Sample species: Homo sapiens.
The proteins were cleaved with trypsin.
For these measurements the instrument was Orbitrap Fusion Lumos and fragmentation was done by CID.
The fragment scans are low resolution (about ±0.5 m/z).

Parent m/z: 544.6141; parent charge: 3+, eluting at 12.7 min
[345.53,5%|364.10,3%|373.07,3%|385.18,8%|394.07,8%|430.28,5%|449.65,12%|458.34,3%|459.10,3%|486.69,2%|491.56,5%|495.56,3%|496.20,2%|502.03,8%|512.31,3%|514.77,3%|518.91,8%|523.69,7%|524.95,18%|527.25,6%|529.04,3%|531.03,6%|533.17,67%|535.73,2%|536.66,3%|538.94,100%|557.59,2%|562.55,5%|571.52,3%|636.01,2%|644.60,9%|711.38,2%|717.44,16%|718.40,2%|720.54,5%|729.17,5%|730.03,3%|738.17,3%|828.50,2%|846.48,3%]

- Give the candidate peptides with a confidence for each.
  (tmt)-DREREPEAASSR (99%)

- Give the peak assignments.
  345.53: b1, 385.18: b4-H2O++, 449.65: b5-H2O++, 491.56: y5, 502.03: y9++, 538.94: precursor-H2O+++, 571.52: b7++, 644.60: y11++, 717.44: y7, 718.40: y7 isotope, 846.48: y8

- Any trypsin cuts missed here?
  The number of missed sites is 2: after R2 and R4.

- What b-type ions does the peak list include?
  b1 and b7.